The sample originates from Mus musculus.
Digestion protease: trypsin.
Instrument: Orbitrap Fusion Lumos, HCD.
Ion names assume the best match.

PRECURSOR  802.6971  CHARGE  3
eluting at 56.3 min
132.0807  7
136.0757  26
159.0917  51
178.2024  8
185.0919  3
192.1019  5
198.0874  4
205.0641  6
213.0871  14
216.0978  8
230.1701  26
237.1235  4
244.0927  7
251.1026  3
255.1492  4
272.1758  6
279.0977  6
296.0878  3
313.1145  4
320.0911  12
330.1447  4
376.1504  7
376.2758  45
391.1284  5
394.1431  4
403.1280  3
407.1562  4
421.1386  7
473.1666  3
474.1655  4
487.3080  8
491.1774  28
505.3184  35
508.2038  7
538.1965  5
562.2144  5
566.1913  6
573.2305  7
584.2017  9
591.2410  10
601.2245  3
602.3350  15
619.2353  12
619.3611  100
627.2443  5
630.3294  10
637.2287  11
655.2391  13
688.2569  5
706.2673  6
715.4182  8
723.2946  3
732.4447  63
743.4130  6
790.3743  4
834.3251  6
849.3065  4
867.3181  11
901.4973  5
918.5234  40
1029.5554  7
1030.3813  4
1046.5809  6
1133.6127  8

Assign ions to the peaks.
136.0757 is imm Y; 159.0917 is imm W; 185.0919 is int. PD-CO; 198.0874 is int. QS-H2O; 205.0641 is int. M[+15.9949]G; 213.0871 is int. PD; 216.0978 is int. QS; 230.1701 is tag ion; 237.1235 is a2; 244.0927 is int. DQ; 251.1026 is int. DY-CO; 279.0977 is int. DY; 320.0911 is int. M[+15.9949]GD; 376.1504 is int. PDY; 376.2758 is y1; 391.1284 is int. M[+15.9949]GDA; 394.1431 is b3-H2O; 407.1562 is int. YDQ; 421.1386 is int. TM[+15.9949]GD; 487.3080 is y2-H2O; 491.1774 is int. PDYD; 505.3184 is y2; 566.1913 is b5-H2O; 584.2017 is b5; 591.2410 is b6-CH4SO; 602.3350 is y3-NH3; 619.2353 is int. PDYDQ; 619.3611 is y3; 627.2443 is a6; 637.2287 is b6-H2O; 655.2391 is b6; 706.2673 is int. PDYDQS; 715.4182 is y4-NH3; 732.4447 is y4; 849.3065 is b8-H2O; 867.3181 is b8; 901.4973 is y5-NH3; 918.5234 is y5; 1029.5554 is y6-NH3; 1030.3813 is b9; 1046.5809 is y6; 1133.6127 is y7

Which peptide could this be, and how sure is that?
{"YTM[+15.9949]GDAPDYDQSQWLNEK[+229.1629]": "99%"}

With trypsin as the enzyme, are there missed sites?
It has none.